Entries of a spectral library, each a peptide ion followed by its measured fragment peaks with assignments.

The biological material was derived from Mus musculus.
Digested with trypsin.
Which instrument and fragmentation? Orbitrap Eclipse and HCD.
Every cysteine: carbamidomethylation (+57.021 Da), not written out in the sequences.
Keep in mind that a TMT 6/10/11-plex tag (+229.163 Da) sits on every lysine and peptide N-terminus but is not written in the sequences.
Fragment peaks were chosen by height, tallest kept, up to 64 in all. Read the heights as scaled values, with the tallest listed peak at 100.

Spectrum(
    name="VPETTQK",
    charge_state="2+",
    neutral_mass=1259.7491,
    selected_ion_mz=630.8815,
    productMz=[230.170, 301.244, 932.525, 329.239, 376.276, 706.430, 504.335, 605.382, 227.103, 188.160, 199.108, 186.153, 835.472, 173.150, 328.151, 176.160, 487.308, 555.334, 229.186, 411.188, 888.499, 914.514, 310.140, 778.407, 446.225, 1103.629, 1106.637, 1105.640, 229.167, 777.409, 775.399, 175.156, 817.462, 656.382, 774.399, 429.198, 1031.593, 575.268, 527.339, 1102.630, 313.244],
    int=[100, 34, 25, 20, 12, 8, 7, 7, 6, 5, 4, 4, 4, 4, 4, 3, 3, 2, 2, 2, 2, 2, 2, 2, 2, 2, 2, 1, 1, 1, 1, 1, 1, 1, 1, 1, 1, 1, 1, 1, 1],
    label=["tag ion", "a1", "y6", "b1", "y1", "y4", "y2", "y3", "internal-PE", "", "internal-PE-28", "", "y5", "", "internal-PET", "", "y2-17", "b3", "", "", "", "y6-18", "internal-PET-18", "", "", "", "", "", "", "", "", "", "y5-18", "b4", "", "internal-PETT", "", "", "a3", "", ""]
)
Confidence: 99%

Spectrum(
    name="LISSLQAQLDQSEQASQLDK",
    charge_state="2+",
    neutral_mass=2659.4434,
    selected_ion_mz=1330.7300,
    productMz=[230.170, 376.276, 343.254, 315.259, 630.402, 459.276, 456.338, 606.345, 188.159, 677.382, 543.370, 871.545, 248.181, 181.571, 181.577, 491.303, 301.207, 148.795, 388.239, 548.361, 110.071, 173.149, 186.153, 273.212, 602.406, 148.805, 175.119, 819.476, 579.353, 120.081, 743.489, 1070.638, 270.144, 176.159, 428.343, 790.467, 942.581, 605.389, 169.097, 240.098, 604.388, 200.103, 313.244, 612.393, 431.281, 138.055, 485.329, 229.166, 715.493, 578.349, 136.076, 725.476, 148.784, 733.337, 331.217, 148.787, 258.108, 201.123, 148.814, 345.197, 732.445, 918.529, 329.239, 761.513],
    int=[100, 34, 29, 15, 13, 12, 10, 10, 9, 9, 8, 8, 8, 7, 7, 7, 6, 6, 6, 6, 6, 6, 6, 5, 5, 5, 5, 4, 4, 4, 4, 4, 3, 3, 3, 3, 3, 3, 3, 3, 3, 3, 3, 3, 3, 3, 3, 3, 3, 3, 3, 3, 3, 3, 3, 3, 3, 3, 2, 2, 2, 2, 2, 2],
    label=["tag ion", "y1", "b1", "a1", "b4", "", "b2", "", "", "", "b3", "b6", "", "", "", "y2", "", "", "", "", "", "", "", "", "a4", "", "", "y5", "", "", "b5", "b8", "", "", "a2", "", "b7", "", "", "", "y3", "", "", "b4-18", "", "", "", "", "a5", "", "", "b5-18", "", "", "", "", "", "", "", "", "y4", "", "", ""]
)
Confidence: 99%

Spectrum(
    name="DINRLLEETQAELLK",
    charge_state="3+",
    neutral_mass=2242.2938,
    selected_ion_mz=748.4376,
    productMz=[376.276, 821.936, 230.170, 489.359, 602.444, 821.435, 1044.091, 721.897, 757.415, 345.197, 711.398, 721.396, 802.523, 731.486, 824.482, 1043.591, 707.899, 950.559, 878.479, 606.843, 742.768, 707.398, 937.566, 756.914, 807.939, 542.321, 458.281, 657.367, 181.573, 593.347, 1642.862, 364.716, 643.870, 592.845, 1066.608, 807.438, 1031.629, 412.745, 248.181, 1641.862, 1614.868, 230.113, 877.978, 222.157, 734.097, 665.879, 349.243, 643.368, 110.071, 528.324, 712.891, 931.584, 572.324, 950.059, 1008.074, 728.425, 273.212, 1613.866, 589.350, 930.581, 218.150, 221.160, 935.019, 1213.678],
    int=[100, 76, 74, 64, 45, 44, 42, 37, 34, 33, 33, 32, 32, 32, 31, 29, 23, 22, 22, 20, 20, 19, 18, 17, 16, 15, 15, 15, 15, 14, 14, 13, 13, 12, 12, 11, 11, 11, 10, 10, 9, 9, 9, 9, 9, 9, 8, 8, 8, 8, 8, 8, 8, 8, 8, 7, 7, 7, 7, 7, 7, 7, 7, 7],
    label=["y1", "b12(2+)+i", "tag ion", "y2", "y3", "b12(2+)", "", "b10(2+)+i", "", "b1", "b4-17", "b10(2+)", "y5", "y4", "b5-17", "", "", "", "", "b8(2+)", "parent-17(3+)", "", "b6-17", "b11(2+)", "", "b7(2+)", "b2", "b9(2+)", "", "", "b12+i", "b4(2+)", "", "", "b7-17", "", "y7", "b5-17(2+)", "", "b12", "a12+i", "internal-TQ", "b13(2+)", "", "", "", "", "", "", "", "", "y6+i", "b3", "y14(2+)", "", "b4", "", "a12", "", "y6", "", "", "", ""]
)
Confidence: 99%

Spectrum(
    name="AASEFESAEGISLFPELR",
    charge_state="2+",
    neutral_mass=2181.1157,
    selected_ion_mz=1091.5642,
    productMz=[230.170, 301.207, 288.203, 175.119, 588.318, 273.212, 372.244, 181.575, 227.103, 459.276, 497.271, 864.428, 120.081, 514.298, 560.323, 376.276, 735.386, 344.249, 1032.588, 1209.564, 1031.586, 1319.698, 1208.560, 951.461, 1595.808, 271.176, 158.092, 199.108, 340.186, 188.159, 110.071, 431.281, 661.366, 173.149, 1022.497, 1811.881, 933.448, 186.153, 707.392, 473.328, 1152.543, 1318.696, 1151.540, 248.181, 494.768, 359.213, 136.076, 343.254, 1882.917, 1448.742, 861.481, 270.108, 245.128, 1232.666, 176.160, 836.434, 288.119, 374.171, 277.118, 1322.645, 570.308, 445.234, 634.339, 1231.663],
    int=[100, 45, 42, 36, 35, 30, 25, 23, 22, 20, 18, 18, 17, 16, 15, 15, 14, 14, 14, 13, 13, 13, 12, 12, 12, 11, 9, 9, 8, 8, 8, 8, 7, 7, 7, 7, 7, 7, 7, 7, 7, 6, 6, 6, 6, 6, 6, 6, 6, 6, 6, 5, 5, 5, 5, 5, 5, 5, 5, 5, 4, 4, 4, 4],
    label=["tag ion", "b1", "y2", "y1", "b4", "a1", "b2", "", "internal-PE", "b3", "y4-17", "b6", "imm. F", "y4", "a4", "", "b5", "a2", "y9+i", "b10+i", "y9", "", "b10", "b7", "", "y2-17", "y1-17", "internal-PE-28", "internal-PEL", "", "", "a3", "y5", "", "b8", "", "b7-18", "", "a5", "", "b9+i", "y12", "b9", "", "", "", "", "", "", "", "y7", "internal-ASE-18", "internal-FP", "y11+i", "", "a6", "internal-ASE", "internal-FPE", "internal-EF", "", "b4-18", "", "", "y11"]
)
Confidence: 99%